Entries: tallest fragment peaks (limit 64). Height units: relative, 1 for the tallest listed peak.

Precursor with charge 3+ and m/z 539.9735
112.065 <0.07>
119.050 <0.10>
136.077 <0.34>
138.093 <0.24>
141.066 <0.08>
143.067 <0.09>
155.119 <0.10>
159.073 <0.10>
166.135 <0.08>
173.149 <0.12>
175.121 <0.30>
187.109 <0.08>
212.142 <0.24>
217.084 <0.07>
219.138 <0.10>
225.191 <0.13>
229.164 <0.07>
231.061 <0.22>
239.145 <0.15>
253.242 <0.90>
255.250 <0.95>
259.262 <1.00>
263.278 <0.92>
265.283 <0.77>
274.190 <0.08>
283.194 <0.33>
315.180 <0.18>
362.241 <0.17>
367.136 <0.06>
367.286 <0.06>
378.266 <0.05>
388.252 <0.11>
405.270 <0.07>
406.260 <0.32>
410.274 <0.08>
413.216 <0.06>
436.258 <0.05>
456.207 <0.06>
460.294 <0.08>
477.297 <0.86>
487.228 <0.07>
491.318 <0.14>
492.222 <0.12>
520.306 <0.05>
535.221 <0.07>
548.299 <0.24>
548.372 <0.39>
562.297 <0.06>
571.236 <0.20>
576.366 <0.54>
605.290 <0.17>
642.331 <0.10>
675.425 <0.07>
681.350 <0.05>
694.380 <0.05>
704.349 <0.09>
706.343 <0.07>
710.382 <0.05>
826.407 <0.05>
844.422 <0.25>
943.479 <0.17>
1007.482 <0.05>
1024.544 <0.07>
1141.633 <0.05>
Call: (tmtpro)-TAVVVGT(-h2o)VTDDVR
Assignment confidence: fairly high
Elemental formula: C64[13C]7H121N17[15N]2O23; Calculated mass: 1616.9058 Da; Bond coverage: 9 of 12; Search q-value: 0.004; Neutral mass: 1616.899 Da; Residues whose order the peaks leave open: G6-T7, T9-D11
Peak identities:
  477.30 b2
  576.37 b3
  548.37 a3
  406.26 b1
  175.12 y1
  844.42 y8
  943.48 y9
  605.29 y5
  704.35 y6
  274.19 y2
  675.43 b4
  1024.54 y10-H2O
  1141.63 y11
  826.41 y8-H2O
  378.27 a1

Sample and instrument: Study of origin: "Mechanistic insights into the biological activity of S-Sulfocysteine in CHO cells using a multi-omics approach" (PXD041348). The specimen is from Cricetulus griseus. Experimental condition: run type: fraction series; strain: CHO-K1 GS; material: cells; extract: tryptic peptides, high pH reversed-phase fraction; fraction: fraction 2. The proteins underwent trypsin digestion. Spectrometer: timsTOF Pro.